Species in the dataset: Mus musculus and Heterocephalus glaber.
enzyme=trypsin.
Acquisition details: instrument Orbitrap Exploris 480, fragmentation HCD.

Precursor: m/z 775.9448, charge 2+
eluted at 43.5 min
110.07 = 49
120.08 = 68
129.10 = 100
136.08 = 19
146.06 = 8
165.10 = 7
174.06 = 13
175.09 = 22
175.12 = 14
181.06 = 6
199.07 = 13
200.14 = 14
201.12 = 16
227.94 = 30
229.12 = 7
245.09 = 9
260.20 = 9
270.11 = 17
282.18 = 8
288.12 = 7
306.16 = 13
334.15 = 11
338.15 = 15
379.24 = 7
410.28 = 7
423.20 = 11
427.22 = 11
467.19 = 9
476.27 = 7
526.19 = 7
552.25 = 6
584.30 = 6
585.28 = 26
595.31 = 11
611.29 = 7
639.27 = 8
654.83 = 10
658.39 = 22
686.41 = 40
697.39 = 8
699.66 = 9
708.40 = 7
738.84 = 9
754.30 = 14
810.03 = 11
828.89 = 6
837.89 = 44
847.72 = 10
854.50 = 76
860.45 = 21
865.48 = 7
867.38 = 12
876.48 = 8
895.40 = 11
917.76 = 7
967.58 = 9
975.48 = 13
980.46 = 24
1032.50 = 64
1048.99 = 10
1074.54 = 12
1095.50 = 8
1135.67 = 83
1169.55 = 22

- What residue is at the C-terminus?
  Lysine (K).

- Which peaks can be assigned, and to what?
  * 260.20 = y(2)
* 476.27 = y(4)
* 686.41 = y(6)
* 854.50 = y(8)
* 967.58 = y(9)
* 1135.67 = y(11)
* 288.12 = b(3)
* 584.30 = b(6)
* 697.39 = b(7)
* 865.48 = b(9)
* 129.10 = y(1)-H2O
* 199.07 = b(2)-H2O
* 270.11 = b(3)-H2O
* 282.18 = internal PAI
* 379.24 = internal PAIP
* 410.28 = internal KPAI
* 427.22 = internal PLTD
* 595.31 = internal PAPLTD

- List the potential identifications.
  [Acetyl]-SSAKPAIPAPLTDLK (99%)
Probable co-eluting peptide: FWEVISDEHGIDPTGSYHGDSDLQLER (4+), giving y(1) 175.12, b(2) 334.15, y(5) 658.39, y(7) 860.45, y(8) 975.48, y(9) 1032.50, y(10) 1169.55